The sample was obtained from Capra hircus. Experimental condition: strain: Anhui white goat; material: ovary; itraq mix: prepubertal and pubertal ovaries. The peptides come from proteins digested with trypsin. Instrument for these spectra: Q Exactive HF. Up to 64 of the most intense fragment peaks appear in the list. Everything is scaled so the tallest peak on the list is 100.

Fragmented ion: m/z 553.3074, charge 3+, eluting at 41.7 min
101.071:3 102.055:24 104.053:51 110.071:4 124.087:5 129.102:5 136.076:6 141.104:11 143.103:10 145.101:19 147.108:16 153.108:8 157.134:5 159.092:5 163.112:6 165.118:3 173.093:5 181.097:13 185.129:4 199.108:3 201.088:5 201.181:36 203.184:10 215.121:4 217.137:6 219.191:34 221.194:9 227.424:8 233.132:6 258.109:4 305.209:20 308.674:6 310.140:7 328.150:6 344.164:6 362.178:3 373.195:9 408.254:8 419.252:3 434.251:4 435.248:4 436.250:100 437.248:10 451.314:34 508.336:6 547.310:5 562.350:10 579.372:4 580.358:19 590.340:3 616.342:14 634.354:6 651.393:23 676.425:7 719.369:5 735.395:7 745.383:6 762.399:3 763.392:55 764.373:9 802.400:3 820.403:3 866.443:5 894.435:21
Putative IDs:
#1 (+304.21)-MPTEMLAEK(+304.21) [very high, 99%]
Modifications: an iTRAQ 8-plex tag on the N-terminus and an iTRAQ 8-plex tag on K9
Molecular formula: C58[13C]14H124N16[15N]2O21S2
Monoisotopic mass: 1656.9040 Da
Precursor error: -2.2 ppm
Cleavages seen: 7 of 8
Measured neutral mass: 1656.900 Da
What each peak is:
101.071 3 unknown
102.055 24 E immonium
104.053 51 M immonium
110.071 4 unknown
124.087 5 unknown
129.102 5 unknown
136.076 6 unknown
141.104 11 unknown
143.103 10 unknown
145.101 19 unknown
147.108 16 unknown
153.108 8 unknown
157.134 5 LA-CO internal
159.092 5 unknown
163.112 6 unknown
165.118 3 unknown
173.093 5 AE-CO internal
181.097 13 PT-H2O internal
185.129 4 LA internal
199.108 3 PT internal
201.088 5 AE internal
201.181 36 unknown
203.184 10 unknown
215.121 4 unknown
217.137 6 unknown
219.191 34 unknown
221.194 9 unknown
227.424 8 unknown
233.132 6 unknown
258.109 4 unknown
305.209 20 whole tag
308.674 6 unknown
310.140 7 PTE-H2O internal
328.150 6 PTE internal
344.164 6 unknown
362.178 3 unknown
373.195 9 unknown
408.254 8 a1
419.252 3 unknown
434.251 4 unknown
435.248 4 unknown
436.250 100 b1
437.248 10 unknown
451.314 34 y1
508.336 6 unknown
547.310 5 p-H2O³⁺
562.350 10 y2-H2O
579.372 4 unknown
580.358 19 y2
590.340 3 unknown
616.342 14 b3-H2O
634.354 6 b3
651.393 23 y3
676.425 7 unknown
719.369 5 unknown
735.395 7 a4
745.383 6 b4-H2O
762.399 3 unknown
763.392 55 b4
764.373 9 unknown
802.400 3 unknown
820.403 3 unknown
866.443 5 a5
894.435 21 b5